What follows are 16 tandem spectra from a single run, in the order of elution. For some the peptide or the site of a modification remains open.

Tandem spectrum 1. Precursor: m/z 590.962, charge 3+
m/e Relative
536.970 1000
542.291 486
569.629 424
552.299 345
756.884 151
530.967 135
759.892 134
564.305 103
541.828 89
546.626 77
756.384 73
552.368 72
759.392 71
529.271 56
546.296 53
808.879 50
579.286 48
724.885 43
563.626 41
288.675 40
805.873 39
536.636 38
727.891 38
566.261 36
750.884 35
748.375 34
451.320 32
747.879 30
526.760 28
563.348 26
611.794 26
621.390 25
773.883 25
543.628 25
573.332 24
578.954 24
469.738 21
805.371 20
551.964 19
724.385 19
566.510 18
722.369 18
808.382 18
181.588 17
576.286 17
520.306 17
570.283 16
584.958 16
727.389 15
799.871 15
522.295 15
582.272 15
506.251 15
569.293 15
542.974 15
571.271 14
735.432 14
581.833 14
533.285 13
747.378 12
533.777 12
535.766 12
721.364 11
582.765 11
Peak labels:
ion	m/z
y1 +K(tmtpro)	451.320
y2 +T	552.368
b2^2+ +(tmtpro)-RD	288.675
b5^2+ +NTM(ox)	469.738
b6^2+ +N	526.760
y3-H3PO4	621.390
y4-H3PO4	735.432
b8-H3PO4^2+	611.794
parent-CH4SO^3+	569.629
parent-H2O^3+	584.958
Interpretation: (tmtpro)-RDNTM(ox)NS(ph)TK(tmtpro), probability 0.85
PTMs: a TMTpro tag on the N-terminus, oxidation on M5, phosphorylation on S7 and a TMTpro tag on K9; Monoisotopic mass: 1769.8628 Da; Order not shown by the fragments: R1-D2, N3-M5

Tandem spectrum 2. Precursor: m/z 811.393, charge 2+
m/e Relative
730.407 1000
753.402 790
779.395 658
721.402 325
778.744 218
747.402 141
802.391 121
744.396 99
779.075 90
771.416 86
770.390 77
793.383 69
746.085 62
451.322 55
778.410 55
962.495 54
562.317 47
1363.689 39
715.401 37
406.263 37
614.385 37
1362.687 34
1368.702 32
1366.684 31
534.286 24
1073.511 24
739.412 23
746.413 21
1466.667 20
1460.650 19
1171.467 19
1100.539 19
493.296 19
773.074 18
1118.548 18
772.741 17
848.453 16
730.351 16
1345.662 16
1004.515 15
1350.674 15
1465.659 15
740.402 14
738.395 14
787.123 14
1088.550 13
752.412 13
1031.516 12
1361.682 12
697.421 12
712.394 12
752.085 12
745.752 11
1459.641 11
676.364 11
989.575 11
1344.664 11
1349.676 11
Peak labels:
ion	m/z
y1 +K(tmtpro)	451.322
y2 +Y	614.385
y4 +SM(ox)	848.453
y5 +N	962.495
b1 +(tmtpro)-T	406.263
b2 +S	493.296
b7	1171.467
y3-CH4SO	697.421
y3-NH3	744.396
y6-H3PO4	1031.516
y7-H3PO4	1118.548
b3-H3PO4	562.317
b4-H3PO4	676.364
parent-CH4SO^2+	779.395
parent-H2O^2+	802.391
Interpretation: (tmtpro)-TSS(ph)NSM(ox)YK(tmtpro), probability 0.90
PTMs: a TMTpro tag on the N-terminus, phosphorylation on S3, oxidation on M6 and a TMTpro tag on K8; Monoisotopic mass: 1620.7716 Da; Order not shown by the fragments: S5-M6

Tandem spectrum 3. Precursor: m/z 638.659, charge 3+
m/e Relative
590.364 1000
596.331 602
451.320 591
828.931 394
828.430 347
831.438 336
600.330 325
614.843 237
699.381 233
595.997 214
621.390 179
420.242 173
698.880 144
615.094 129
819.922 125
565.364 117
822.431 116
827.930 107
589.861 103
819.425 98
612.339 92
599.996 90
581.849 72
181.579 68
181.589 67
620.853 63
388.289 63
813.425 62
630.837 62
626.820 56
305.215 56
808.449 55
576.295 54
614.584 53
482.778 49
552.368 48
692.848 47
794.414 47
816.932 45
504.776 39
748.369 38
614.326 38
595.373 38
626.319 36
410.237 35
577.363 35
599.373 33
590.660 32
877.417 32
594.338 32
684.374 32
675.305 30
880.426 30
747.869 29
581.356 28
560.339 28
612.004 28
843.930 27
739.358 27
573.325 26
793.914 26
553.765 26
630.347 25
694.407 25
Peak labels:
ion	m/z
y1 +K(tmtpro)	451.320
y2 +N	565.364
y3 +E	694.407
y4 +N	808.449
y5^2+ +R	482.778
y7^2+ +YI	620.853
y9^2+ +SS(ph)	747.869
b1 +(tmtpro)-D	420.242
b6^2+	553.765
b8^2+ +NE	675.305
y7-NH3^2+	612.339
y9-H3PO4^2+	698.880
b3-H3PO4	576.295
b4-H3PO4	739.358
b6-H3PO4^2+	504.776
b8-H3PO4^2+	626.319
cleaved tag	305.215
y9-H3PO4^2+ iso1	699.381
y9^2+ iso1	748.369
Interpretation: (tmtpro)-DSS(ph)YIRNENK(tmtpro), probability 0.70 / (tmtpro)-DS(ph)SYIRNENK(tmtpro), probability 0.30
The fragments leave the site open.

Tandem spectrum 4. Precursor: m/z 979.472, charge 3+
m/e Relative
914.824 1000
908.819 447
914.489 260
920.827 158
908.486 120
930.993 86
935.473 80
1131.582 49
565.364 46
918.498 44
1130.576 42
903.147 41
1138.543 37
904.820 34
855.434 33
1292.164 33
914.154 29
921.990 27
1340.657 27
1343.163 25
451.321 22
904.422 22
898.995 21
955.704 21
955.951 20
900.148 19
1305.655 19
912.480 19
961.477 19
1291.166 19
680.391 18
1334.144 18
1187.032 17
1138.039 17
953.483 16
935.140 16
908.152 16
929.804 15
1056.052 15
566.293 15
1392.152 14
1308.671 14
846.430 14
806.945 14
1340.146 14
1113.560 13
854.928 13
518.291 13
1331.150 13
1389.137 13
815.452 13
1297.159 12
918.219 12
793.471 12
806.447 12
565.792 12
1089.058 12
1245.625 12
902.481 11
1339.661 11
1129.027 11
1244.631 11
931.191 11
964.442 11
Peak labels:
ion	m/z
y1 +K(tmtpro)	451.321
y2 +N	565.364
y3 +D	680.391
y5 +TH	918.498
y7 +PD	1130.576
y7^2+	565.792
y8 +N	1244.631
y7-NH3	1113.560
b3-H3PO4	518.291
b10-H3PO4^2+	854.928
y7^2+ iso1	566.293
y7 iso1	1131.582
y8 iso1	1245.625
Interpretation: (tmtpro)-GSS(ph)IK(tmtpro)SNS(ph)YNPDTHDNK(tmtpro), probability 0.20 / (tmtpro)-GSS(ph)IK(tmtpro)S(ph)NSYNPDTHDNK(tmtpro), probability 0.15 / (tmtpro)-GS(ph)SIK(tmtpro)SNS(ph)YNPDTHDNK(tmtpro), probability 0.15 / (tmtpro)-GSSIK(tmtpro)S(ph)NS(ph)YNPDTHDNK(tmtpro), probability 0.15
The fragments leave the site open.

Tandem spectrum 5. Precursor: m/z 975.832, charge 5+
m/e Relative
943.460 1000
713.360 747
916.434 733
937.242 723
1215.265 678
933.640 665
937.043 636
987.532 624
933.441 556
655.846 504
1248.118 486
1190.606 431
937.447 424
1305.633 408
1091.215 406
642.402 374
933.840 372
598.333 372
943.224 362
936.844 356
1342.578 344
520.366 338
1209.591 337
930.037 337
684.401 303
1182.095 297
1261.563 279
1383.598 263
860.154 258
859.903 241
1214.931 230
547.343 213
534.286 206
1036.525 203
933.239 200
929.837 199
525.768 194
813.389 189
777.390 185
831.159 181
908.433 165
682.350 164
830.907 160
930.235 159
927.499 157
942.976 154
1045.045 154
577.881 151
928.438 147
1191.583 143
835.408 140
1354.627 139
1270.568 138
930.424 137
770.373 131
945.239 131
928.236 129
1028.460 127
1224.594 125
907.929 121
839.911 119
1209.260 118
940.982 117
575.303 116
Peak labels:
ion	m/z
y11	1342.578
y14^2+ +K(tmtpro)NS(ph)	1028.460
b2 +(tmtpro)-IE	547.343
b3 +H	684.401
b6^2+ +HND	525.768
b7^2+ +V	575.303
b9^2+ +VD	682.350
Interpretation: (tmtpro)-IEHHNDVVDQGEHVQHEETS(ph)DK(tmtpro)NS(ph)PSNNYSNYNNR, probability 0.40 / (tmtpro)-IEHHNDVVDQGEHVQHEET(ph)SDK(tmtpro)NS(ph)PSNNYSNYNNR, probability 0.25
The fragments leave the site open.

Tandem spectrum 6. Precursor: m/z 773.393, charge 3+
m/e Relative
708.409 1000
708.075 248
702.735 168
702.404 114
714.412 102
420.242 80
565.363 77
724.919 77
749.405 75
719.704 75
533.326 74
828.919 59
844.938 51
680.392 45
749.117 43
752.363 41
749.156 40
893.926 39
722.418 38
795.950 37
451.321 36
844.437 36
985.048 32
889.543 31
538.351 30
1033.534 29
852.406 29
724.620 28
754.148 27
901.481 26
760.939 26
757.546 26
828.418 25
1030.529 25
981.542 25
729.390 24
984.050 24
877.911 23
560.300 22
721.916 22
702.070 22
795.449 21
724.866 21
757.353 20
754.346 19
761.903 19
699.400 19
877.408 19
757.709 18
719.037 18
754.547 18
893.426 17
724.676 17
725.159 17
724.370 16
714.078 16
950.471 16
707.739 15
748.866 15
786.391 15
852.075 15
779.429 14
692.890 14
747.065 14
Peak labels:
ion	m/z
y1 +K(tmtpro)	451.321
y2 +N	565.363
y3 +D	680.392
y9^2+	893.426
b1 +(tmtpro)-D	420.242
b2 +I	533.326
b7^2+	729.390
b9^2+ +T(ph)D	877.408
y9-H3PO4^2+	844.437
b4-H3PO4	699.400
b9-H3PO4^2+	828.418
y9-H3PO4^2+ iso1	844.938
b9^2+ iso1	877.911
Interpretation: (tmtpro)-DIPS(ph)NNK(tmtpro)T(ph)DNK(tmtpro), probability 0.90
PTMs: a TMTpro tag on the N-terminus, phosphorylation on S4, a TMTpro tag on K7, phosphorylation on T8 and a TMTpro tag on K11; Monoisotopic mass: 2317.1538 Da; Order not shown by the fragments: P3-K7

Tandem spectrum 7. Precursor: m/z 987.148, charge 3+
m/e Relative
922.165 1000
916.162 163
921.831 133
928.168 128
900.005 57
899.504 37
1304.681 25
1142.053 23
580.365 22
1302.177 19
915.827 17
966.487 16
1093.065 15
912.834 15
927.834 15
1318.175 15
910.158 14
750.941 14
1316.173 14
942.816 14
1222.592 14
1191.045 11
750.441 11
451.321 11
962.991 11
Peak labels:
ion	m/z
y1 +K(tmtpro)	451.321
y2 +E	580.365
y7^2+	750.441
y10-H3PO4^2+	899.504
b6-H3PO4	966.487
y7^2+ iso1	750.941
y10-H3PO4^2+ iso1	900.005
Interpretation: (tmtpro)-NS(ph)IYSDTQS(ph)SK(tmtpro)REDEK(tmtpro), probability 0.30 / (tmtpro)-NSIYS(ph)DTQS(ph)SK(tmtpro)REDEK(tmtpro), probability 0.20 / (tmtpro)-NS(ph)IYSDT(ph)QSSK(tmtpro)REDEK(tmtpro), probability 0.20 / (tmtpro)-NSIYS(ph)DT(ph)QSSK(tmtpro)REDEK(tmtpro), probability 0.10
The fragments leave the site open.

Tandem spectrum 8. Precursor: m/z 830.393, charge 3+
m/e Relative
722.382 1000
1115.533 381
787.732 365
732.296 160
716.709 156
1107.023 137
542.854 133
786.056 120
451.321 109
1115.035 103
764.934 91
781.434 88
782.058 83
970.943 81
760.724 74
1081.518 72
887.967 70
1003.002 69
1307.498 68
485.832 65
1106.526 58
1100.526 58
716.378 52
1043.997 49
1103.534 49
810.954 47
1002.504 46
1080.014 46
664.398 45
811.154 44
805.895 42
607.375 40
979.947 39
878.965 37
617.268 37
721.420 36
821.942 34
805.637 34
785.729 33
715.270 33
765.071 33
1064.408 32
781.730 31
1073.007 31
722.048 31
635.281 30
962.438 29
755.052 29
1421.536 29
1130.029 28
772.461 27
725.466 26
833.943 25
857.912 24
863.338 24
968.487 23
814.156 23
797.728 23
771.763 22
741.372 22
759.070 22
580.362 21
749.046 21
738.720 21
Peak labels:
ion	m/z
y1 +K(tmtpro)	451.321
y3^2+ +SK(tmtpro)	485.832
y4^2+ +N	542.854
y5^2+ +E	607.375
y6^2+ +N	664.398
y7^2+ +N	721.420
y8^2+ +S	764.934
y10^2+ +DM	887.967
y13^3+ +FSR	722.382
y14^3+ +D	760.724
y9-NH3^2+	821.942
y10-H2O^2+	878.965
b5-H3PO4	617.268
b6-H3PO4	732.296
b7-H3PO4	863.338
b9-H3PO4	1064.408
b11-H3PO4	1307.498
b12-H3PO4	1421.536
b14-H3PO4^2+	970.943
parent-H3PO4^3+	797.728
Interpretation: (ac)-S(ph)DFSRDMSNNENSK(tmtpro)K(tmtpro), probability 0.55 / (ac)-SDFS(ph)RDMSNNENSK(tmtpro)K(tmtpro), probability 0.40
The fragments leave the site open.

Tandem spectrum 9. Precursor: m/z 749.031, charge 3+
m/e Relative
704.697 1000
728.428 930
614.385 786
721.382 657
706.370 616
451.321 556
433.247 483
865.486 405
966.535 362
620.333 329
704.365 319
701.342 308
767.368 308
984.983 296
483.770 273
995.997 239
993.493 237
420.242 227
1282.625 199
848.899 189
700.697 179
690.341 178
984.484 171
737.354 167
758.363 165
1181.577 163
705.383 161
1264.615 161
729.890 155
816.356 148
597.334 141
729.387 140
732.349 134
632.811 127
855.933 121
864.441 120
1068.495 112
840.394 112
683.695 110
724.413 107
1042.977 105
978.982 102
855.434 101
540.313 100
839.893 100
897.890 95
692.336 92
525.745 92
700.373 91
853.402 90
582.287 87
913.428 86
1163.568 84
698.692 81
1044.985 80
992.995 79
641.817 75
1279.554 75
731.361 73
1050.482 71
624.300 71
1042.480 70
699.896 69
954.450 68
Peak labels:
ion	m/z
y1 +K(tmtpro)	451.321
y2 +Y	614.385
y3 +N	728.428
y4 +H	865.486
y4^2+	433.247
y5 +T	966.535
y5^2+	483.770
y6^2+ +I	540.313
y7^2+ +N	597.334
y9^2+ +YT	729.387
y12^2+ +NSS(ph)	913.428
b1 +(tmtpro)-D	420.242
b8	1279.554
b11^2+ +THN	816.356
b12^2+ +Y	897.890
y12-H3PO4^2+	864.441
b4-H3PO4	690.341
b5-H3PO4	853.402
b6-H3PO4	954.450
b7-H3PO4	1068.495
b8-H3PO4	1181.577
b9-H3PO4	1282.625
b11-H3PO4^2+	767.368
b12-H3PO4^2+	848.899
y9^2+ iso1	729.890
Interpretation: (tmtpro)-DNSS(ph)YTNITHNYK(tmtpro), probability 0.50 / (tmtpro)-DNS(ph)SYTNITHNYK(tmtpro), probability 0.45
The fragments leave the site open.

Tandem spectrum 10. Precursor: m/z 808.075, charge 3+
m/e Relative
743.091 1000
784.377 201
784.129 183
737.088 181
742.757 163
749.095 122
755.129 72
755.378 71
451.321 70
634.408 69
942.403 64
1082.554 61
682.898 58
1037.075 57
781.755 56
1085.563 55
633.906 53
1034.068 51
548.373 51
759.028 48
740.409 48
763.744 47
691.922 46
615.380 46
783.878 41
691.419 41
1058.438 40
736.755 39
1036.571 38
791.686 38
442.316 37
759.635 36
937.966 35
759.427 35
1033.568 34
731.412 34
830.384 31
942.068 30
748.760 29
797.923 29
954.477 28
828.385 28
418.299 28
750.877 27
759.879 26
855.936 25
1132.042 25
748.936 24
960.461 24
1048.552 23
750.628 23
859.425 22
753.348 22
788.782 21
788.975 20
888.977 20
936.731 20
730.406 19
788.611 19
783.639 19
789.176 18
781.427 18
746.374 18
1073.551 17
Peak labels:
ion	m/z
y1 +K(tmtpro)	451.321
y2^2+ +K(tmtpro)	442.316
y6^2+	682.898
y7^2+ +D	740.409
y8^2+ +D	797.923
b1 +(tmtpro)-I	418.299
b4 +NT(ph)D	828.385
b6 +DD	1058.438
y6-H3PO4^2+	633.906
y7-H3PO4^2+	691.419
y8-H3PO4^2+	748.936
b3-H3PO4	615.380
b4-H3PO4	730.406
b6-H3PO4	960.461
b7-H3PO4	1073.551
y6-H3PO4^2+ iso1	634.408
y7-H3PO4^2+ iso1	691.922
Interpretation: (tmtpro)-INT(ph)DDDLS(ph)NSK(tmtpro)K(tmtpro), probability 0.60 / (tmtpro)-INT(ph)DDDLSNS(ph)K(tmtpro)K(tmtpro), probability 0.30
The fragments leave the site open.

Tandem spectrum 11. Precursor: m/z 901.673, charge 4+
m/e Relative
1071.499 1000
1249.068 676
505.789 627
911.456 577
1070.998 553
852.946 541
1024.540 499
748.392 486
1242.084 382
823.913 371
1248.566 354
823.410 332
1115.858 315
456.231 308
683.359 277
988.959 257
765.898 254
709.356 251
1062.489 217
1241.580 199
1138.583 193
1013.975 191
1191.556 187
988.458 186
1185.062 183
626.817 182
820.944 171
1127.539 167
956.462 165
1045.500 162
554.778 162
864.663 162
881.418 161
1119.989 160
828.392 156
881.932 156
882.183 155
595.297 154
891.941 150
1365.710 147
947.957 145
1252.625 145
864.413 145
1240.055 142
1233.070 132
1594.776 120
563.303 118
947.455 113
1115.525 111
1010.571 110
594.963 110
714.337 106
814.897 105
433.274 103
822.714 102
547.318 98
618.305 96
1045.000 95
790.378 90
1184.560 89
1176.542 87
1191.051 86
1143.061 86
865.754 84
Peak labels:
ion	m/z
y6^2+	554.778
y15^2+	1119.989
b1 +(tmtpro)-Q	433.274
b2 +N	547.318
b4 +SN	748.392
b5 +Y	911.456
b6 +I	1024.540
b7 +N	1138.583
b8 +N	1252.625
b9 +I	1365.710
b11 +ND	1594.776
b14^2+ +EHD	988.458
b15^2+ +I	1045.000
b17^2+ +YE	1191.051
b18^2+ +D	1248.566
y6-H3PO4	1010.571
y6-H3PO4^2+	505.789
y7-H3PO4^2+	563.303
y9-H3PO4^2+	709.356
y10-H3PO4^2+	765.898
y11-H3PO4^2+	823.410
y12-H3PO4^2+	891.941
y13-H3PO4^2+	956.462
y14-H3PO4^2+	1013.975
y15-H3PO4^2+	1070.998
y16-H3PO4^2+	1127.539
y17-H3PO4^2+	1184.560
y18-H3PO4^2+	1241.580
b18-NH3^2+	1240.055
y11-H3PO4^2+ iso1	823.913
b14^2+ iso1	988.959
b15^2+ iso1	1045.500
y15-H3PO4^2+ iso1	1071.499
y17-H3PO4^2+ iso1	1185.062
b17^2+ iso1	1191.556
y18-H3PO4^2+ iso1	1242.084
b18^2+ iso1	1249.068
Interpretation: (tmtpro)-QNSNYINNINDEHDIYEDNYS(ph)RGK(tmtpro), probability 0.99
PTMs: a TMTpro tag on the N-terminus, phosphorylation on S21 and a TMTpro tag on K24; Monoisotopic mass: 3602.6560 Da; Order not shown by the fragments: S3-N4, N10-D11, E12-D14, Y16-E17, N19-K24

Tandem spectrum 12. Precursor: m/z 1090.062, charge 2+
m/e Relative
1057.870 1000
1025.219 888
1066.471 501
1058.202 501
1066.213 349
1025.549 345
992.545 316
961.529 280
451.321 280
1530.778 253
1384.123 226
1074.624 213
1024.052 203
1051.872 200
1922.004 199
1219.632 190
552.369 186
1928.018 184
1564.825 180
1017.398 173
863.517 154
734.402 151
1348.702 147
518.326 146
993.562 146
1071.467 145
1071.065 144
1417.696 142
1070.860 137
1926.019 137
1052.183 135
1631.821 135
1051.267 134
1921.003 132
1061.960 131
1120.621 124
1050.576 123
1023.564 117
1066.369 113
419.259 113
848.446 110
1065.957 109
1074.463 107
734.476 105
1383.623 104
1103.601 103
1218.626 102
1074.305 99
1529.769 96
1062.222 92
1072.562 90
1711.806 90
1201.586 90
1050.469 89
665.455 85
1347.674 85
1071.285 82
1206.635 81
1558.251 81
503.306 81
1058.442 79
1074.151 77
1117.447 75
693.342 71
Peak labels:
ion	m/z
y1 +K(tmtpro)	451.321
y2 +T	552.369
y3 +I	665.455
b1 +(tmtpro)-N	419.259
b2 +V	518.326
b4 +SE	734.402
b5 +N	848.446
b6 +I	961.529
b8 +QE	1218.626
b9 +E	1347.674
y4-H3PO4	734.476
y5-H3PO4	863.517
y7-H3PO4	1120.621
b7-NH3	1072.562
b11-H3PO4	1529.769
Interpretation: (tmtpro)-NVSENIQEES(ph)ITK(tmtpro), probability 0.99
PTMs: a TMTpro tag on the N-terminus, phosphorylation on S10 and a TMTpro tag on K13; Monoisotopic mass: 2178.1066 Da; Order not shown by the fragments: S3-E4, Q7-E8

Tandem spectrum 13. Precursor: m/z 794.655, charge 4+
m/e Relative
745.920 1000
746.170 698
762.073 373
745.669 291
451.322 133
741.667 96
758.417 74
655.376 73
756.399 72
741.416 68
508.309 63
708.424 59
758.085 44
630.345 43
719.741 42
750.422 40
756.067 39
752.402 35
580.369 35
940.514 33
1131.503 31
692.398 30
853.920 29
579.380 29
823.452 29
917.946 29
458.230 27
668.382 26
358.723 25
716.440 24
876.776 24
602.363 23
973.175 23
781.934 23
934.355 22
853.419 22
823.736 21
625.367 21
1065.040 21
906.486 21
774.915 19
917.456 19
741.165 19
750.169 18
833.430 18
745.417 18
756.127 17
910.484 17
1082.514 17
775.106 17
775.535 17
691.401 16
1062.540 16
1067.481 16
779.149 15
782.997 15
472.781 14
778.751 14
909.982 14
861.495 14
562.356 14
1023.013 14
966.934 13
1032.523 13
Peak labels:
ion	m/z
y1 +K(tmtpro)	451.322
y2 +E	580.369
y3 +Q	708.424
y4 +D	823.452
b3^2+ +(tmtpro)-K(tmtpro)YD	508.309
b5^2+ +ED	630.345
b7^3+ +K(tmtpro)L	602.363
y2-H2O	562.356
y3-NH3	691.401
y5-H3PO4	906.486
y10-H3PO4^2+	909.982
y10-H3PO4^2+ iso1	910.484
Interpretation: (tmtpro)-K(tmtpro)YDEDK(tmtpro)LS(ph)EAT(ph)DQEK(tmtpro), probability 0.90
PTMs: a TMTpro tag on the N-terminus, a TMTpro tag on K1, a TMTpro tag on K6, phosphorylation on S8, phosphorylation on T11 and a TMTpro tag on K15; Monoisotopic mass: 3174.5881 Da; Order not shown by the fragments: K1-D3, E4-D5, K6-L7, S8-T11

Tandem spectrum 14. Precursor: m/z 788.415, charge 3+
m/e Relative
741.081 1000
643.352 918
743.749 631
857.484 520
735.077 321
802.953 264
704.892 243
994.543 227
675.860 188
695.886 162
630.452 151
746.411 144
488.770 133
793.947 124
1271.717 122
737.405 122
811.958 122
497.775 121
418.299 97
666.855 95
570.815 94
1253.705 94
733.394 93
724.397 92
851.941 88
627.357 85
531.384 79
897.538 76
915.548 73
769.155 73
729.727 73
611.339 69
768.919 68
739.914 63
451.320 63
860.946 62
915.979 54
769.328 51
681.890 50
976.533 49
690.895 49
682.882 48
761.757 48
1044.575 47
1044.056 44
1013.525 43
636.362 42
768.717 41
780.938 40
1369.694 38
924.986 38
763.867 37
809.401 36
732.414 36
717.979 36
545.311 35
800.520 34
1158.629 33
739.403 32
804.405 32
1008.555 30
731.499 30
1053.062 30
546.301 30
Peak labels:
ion	m/z
y6	546.301
y7 +P	643.352
y9 +TL	857.484
y10 +H	994.543
y10^2+	497.775
y12^2+ +NL	611.339
y13^2+ +E	675.860
b1 +(tmtpro)-I	418.299
b2 +I	531.384
b3 +V	630.452
b4 +T	731.499
b6 +S(ph)D	1013.525
b9 +ENL	1369.694
b11^2+ +HT	804.405
b12^2+ +L	860.946
y8-NH3	739.403
y10-H2O	976.533
y10-H2O^2+	488.770
y11-H2O^2+	545.311
y13-H2O^2+	666.855
b5-H3PO4	800.520
b6-H3PO4	915.548
b8-H3PO4	1158.629
b9-H3PO4	1271.717
b10-H3PO4^2+	704.892
b12-H3PO4^2+	811.958
b12-H2O^2+	851.941
Interpretation: (tmtpro)-IIVTS(ph)DENLHTLPSGAVGR, probability 0.95
PTMs: a TMTpro tag on the N-terminus and phosphorylation on S5; Monoisotopic mass: 2362.2218 Da; Order not shown by the fragments: S5-D6, N8-L9, S14-R19

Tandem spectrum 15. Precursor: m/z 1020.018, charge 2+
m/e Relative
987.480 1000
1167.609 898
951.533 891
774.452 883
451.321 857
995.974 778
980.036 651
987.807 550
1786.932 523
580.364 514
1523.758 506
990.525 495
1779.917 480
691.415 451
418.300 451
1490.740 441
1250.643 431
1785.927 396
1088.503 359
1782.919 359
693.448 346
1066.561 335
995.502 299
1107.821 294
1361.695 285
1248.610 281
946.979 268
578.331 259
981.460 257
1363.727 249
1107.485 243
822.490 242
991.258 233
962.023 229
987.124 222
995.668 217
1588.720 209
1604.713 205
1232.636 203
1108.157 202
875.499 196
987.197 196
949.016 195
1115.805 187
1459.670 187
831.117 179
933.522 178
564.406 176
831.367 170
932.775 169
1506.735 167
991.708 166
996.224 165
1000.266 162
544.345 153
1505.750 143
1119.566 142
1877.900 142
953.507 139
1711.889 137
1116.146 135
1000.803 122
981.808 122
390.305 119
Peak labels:
ion	m/z
y1 +K(tmtpro)	451.321
y2 +E	580.364
y3 +I	693.448
y4 +E	822.490
y5 +E	951.533
y6 +D	1066.561
y7 +T	1167.609
b1 +(tmtpro)-I	418.300
b2 +C(cam)	578.331
b3 +I	691.415
b6 +T(ph)TD	1088.503
b9 +EEI	1459.670
b10 +E	1588.720
y5-H2O	933.522
y8-H3PO4	1250.643
y9-H3PO4	1363.727
y10-H3PO4	1523.758
y10-NH3	1604.713
b4-H3PO4	774.452
b5-H3PO4	875.499
b6-H3PO4	990.525
b7-H3PO4	1119.566
b8-H3PO4	1248.610
b9-H3PO4	1361.695
b10-H3PO4	1490.740
a1	390.305
Interpretation: (tmtpro)-IC(cam)IT(ph)TDEEIEK(tmtpro), probability 0.95 / (tmtpro)-IC(cam)ITT(ph)DEEIEK(tmtpro), probability 0.05
The fragments leave the site open.
PTMs: a TMTpro tag on the N-terminus, carbamidomethylation on C2, phosphorylation on T4 and a TMTpro tag on K11; Monoisotopic mass: 2038.0191 Da; Order not shown by the fragments: none

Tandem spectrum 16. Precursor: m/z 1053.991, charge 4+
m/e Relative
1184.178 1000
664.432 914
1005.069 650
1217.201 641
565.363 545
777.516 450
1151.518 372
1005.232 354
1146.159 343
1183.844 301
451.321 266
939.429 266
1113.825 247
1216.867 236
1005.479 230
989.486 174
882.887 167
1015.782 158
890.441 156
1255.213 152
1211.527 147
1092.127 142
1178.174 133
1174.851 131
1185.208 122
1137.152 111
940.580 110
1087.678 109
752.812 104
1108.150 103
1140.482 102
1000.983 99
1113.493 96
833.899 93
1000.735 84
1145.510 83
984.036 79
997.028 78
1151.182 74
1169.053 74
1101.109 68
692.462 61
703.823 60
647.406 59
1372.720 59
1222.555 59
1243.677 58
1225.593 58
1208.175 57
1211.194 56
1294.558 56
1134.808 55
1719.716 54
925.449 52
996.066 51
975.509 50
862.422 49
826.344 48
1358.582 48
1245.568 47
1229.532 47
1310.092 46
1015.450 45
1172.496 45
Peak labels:
ion	m/z
y1 +K(tmtpro)	451.321
y2 +N	565.363
y3 +V	664.432
y4 +I	777.516
y5 +Y	940.580
b9^2+	752.812
b10^2+ +F	826.344
b11^2+ +I	882.887
b12^2+ +I	939.429
b17^2+	1229.532
b19^2+ +EE	1358.582
b25^3+	1146.159
b26^3+ +I	1183.844
b27^3+ +V	1216.867
y3-NH3	647.406
b9-H3PO4^2+	703.823
b11-H3PO4^2+	833.899
b12-H3PO4^2+	890.441
b26^3+ iso1	1184.178
b27^3+ iso1	1217.201
Interpretation: (tmtpro)-S(ph)TEHLRS(ph)NDFIISSYNEEENNTNNYIVNK(tmtpro), probability 0.35 / (tmtpro)-S(ph)T(ph)EHLRSNDFIISSYNEEENNTNNYIVNK(tmtpro), probability 0.30 / (tmtpro)-ST(ph)EHLRS(ph)NDFIISSYNEEENNTNNYIVNK(tmtpro), probability 0.25
The fragments leave the site open.

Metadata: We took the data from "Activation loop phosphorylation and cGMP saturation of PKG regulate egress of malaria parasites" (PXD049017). Organism(s): Plasmodium falciparum 3D7. Sample details: strain: 3D7; material: schizonts; treatment: compound 2 for 2 h then washout for 15 min; extract: phosphopeptides (SMOAC TiO2 and Fe-NTA), high pH reversed-phase fraction; tmt mix: PKG-GFP control, pkg T695A and pkg T695E lines (rapamycin treated), 3 biological x 2 technical replicates; fraction: 4. The protease here was trypsin. Setup: Orbitrap Eclipse, CID.